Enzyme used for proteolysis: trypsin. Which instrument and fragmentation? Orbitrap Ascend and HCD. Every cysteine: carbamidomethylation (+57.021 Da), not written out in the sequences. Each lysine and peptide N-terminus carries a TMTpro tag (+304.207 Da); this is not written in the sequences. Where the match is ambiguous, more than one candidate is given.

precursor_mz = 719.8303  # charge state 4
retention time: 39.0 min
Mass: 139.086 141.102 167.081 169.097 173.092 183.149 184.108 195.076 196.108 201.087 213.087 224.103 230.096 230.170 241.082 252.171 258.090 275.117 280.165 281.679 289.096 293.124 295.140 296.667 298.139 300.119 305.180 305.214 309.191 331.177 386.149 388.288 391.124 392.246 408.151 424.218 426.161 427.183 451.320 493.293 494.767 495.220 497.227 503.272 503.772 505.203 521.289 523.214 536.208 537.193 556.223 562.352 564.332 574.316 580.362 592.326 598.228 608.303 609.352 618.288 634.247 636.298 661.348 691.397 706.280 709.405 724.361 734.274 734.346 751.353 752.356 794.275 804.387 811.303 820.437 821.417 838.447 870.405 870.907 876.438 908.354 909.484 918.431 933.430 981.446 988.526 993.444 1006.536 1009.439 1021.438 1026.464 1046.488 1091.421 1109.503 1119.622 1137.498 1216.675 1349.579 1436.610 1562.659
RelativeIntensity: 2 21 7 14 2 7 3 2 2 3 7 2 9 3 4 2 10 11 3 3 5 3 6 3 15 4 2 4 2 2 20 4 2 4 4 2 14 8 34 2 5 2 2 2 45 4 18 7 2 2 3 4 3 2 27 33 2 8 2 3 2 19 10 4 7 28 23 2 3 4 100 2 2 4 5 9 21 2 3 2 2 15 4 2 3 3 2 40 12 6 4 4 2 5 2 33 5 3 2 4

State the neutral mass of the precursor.
In daltons, 2875.292, from (m/z − 1.00728) × 4.

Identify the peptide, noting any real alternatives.
SEACPCQPDSGS[+79.9663]PLPAEEEK (prob. 0.90); or SEACPCQPDS[+79.9663]GSPLPAEEEK (prob. 0.05)

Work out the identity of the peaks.
y1 451.320, y2 580.362, y3 709.405, y4 838.447, y5 909.484, y6 1006.536, y6^2+ 503.772, y7 1119.622, y8 1216.675, y13^2+ 870.405, b1 392.246, b2 521.289, b3 592.326, b4 752.356, b6 1009.439, b7 1137.498, b9 1349.579, b10 1436.610, y2-18 562.352, y2-18^2+ 281.679, y3-18 691.397, y4-18 820.437, y4-17 821.417, y6-18 988.526, y6-18^2+ 494.767, b3-18 574.316, b4-18 734.346, b12-98 1562.659, a2 493.293, a3 564.332, a4 724.361, a6 981.446, a7 1109.503, internal PA-28 141.102, internal PA 169.097, internal EA-28 173.092, internal EA 201.087, internal PD 213.087, internal CP-28 230.096, internal CP 258.090, internal CQ 289.096, internal PAE 298.139, internal PDS 300.119, internal PCQ 386.149, internal PAEE 427.183, internal PAEEE 556.223, internal PCQPD 598.228, cleaved tag 305.214, y13^2+ iso1 870.907

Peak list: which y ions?
y1, y2, y3, y4, y5, y6, y7, y8 and y13.

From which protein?
Protein scribble homolog (SCRIB, Q14160), residues 493 to 512.

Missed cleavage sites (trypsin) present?
None were missed.

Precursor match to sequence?
Referenced to the computed m/z of 719.8298, the error is +0.6 ppm.